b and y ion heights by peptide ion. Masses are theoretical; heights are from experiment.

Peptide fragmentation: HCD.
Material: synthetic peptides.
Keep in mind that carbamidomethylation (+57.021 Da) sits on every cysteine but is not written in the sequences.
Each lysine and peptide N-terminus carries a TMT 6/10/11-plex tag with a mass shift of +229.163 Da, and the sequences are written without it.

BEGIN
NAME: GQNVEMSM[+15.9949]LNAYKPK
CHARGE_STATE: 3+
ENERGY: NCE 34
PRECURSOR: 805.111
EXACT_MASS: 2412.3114
peak_mz	I(rel)	assignment
287.192	48	b(1)
376.276	95	y(1)
415.250	95	b(2)
415.797	48	y(3)(2+)
473.328	1000	y(2)
497.328	143	y(4)(2+)
529.293	143	b(3)
532.847	95	y(5)(2+)
589.869	143	y(6)(2+)
628.362	190	b(4)
646.411	95	y(7)(2+)
757.404	333	b(5)
830.586	95	y(3)
888.445	143	b(6)
971.002	95	b(13)(2+)
975.477	95	b(7)
993.650	95	y(4)
1122.512	95	b(8)
1178.730	95	y(6)
END

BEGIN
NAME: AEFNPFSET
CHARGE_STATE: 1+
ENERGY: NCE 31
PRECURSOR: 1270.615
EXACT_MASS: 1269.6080
peak_mz	I(rel)	assignment
301.207	120	b(1)
336.140	10	y(3)
430.250	390	b(2)
577.318	360	b(3)
580.261	90	y(5)
691.361	1000	b(4)
694.304	20	y(6)
788.414	130	b(5)
935.482	210	b(6)
1022.514	140	b(7)
1151.557	190	b(8)
END

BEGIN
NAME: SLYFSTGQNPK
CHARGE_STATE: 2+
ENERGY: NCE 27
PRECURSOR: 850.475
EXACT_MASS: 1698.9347
peak_mz	I(rel)	assignment
317.202	250	b(1)
376.276	110	y(1)
430.286	330	b(2)
473.328	1000	y(2)
587.371	210	y(3)
593.350	460	b(3)
715.430	60	y(4)
740.418	330	b(4)
772.451	220	y(5)
827.450	210	b(5)
873.499	210	y(6)
928.498	120	b(6)
960.531	310	y(7)
985.519	70	b(7)
1107.600	270	y(8)
1113.578	140	b(8)
1227.621	390	b(9)
1270.663	180	y(9)
1383.747	80	y(10)
END

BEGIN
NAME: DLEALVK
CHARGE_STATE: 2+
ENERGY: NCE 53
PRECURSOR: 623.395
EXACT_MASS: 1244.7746
peak_mz	I(rel)	assignment
345.197	1000	b(1)
376.276	200	y(1)
458.281	250	b(2)
475.344	70	y(2)
587.324	540	b(3)
588.428	20	y(3)
658.361	200	b(4)
771.445	20	b(5)
END

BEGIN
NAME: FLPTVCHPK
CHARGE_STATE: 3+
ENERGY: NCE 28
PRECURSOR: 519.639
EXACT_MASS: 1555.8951
peak_mz	I(rel)	assignment
237.168	40	y(2)(2+)
305.697	120	y(3)(2+)
376.276	80	y(1)
377.239	20	b(1)
385.713	90	y(4)(2+)
435.247	30	y(5)(2+)
473.328	1000	y(2)
490.323	90	b(2)
534.297	50	y(7)(2+)
542.794	180	b(7)(2+)
590.839	10	y(8)(2+)
610.387	70	y(3)
688.423	100	b(4)
770.418	30	y(4)
787.492	170	b(5)
947.522	220	b(6)
END

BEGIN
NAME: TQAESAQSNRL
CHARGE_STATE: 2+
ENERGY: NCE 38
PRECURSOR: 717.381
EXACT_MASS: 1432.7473
peak_mz	I(rel)	assignment
331.218	830	b(1)
402.246	110	y(3)
459.276	740	b(2)
489.278	130	y(4)
530.314	530	b(3)
617.337	130	y(5)
651.834	1000	b(10)(2+)
659.356	920	b(4)
688.374	270	y(6)
746.388	620	b(5)
775.406	770	y(7)
817.425	770	b(6)
904.448	370	y(8)
945.484	740	b(7)
975.485	550	y(9)
1032.516	140	b(8)
1103.544	780	y(10)
1146.559	260	b(9)
END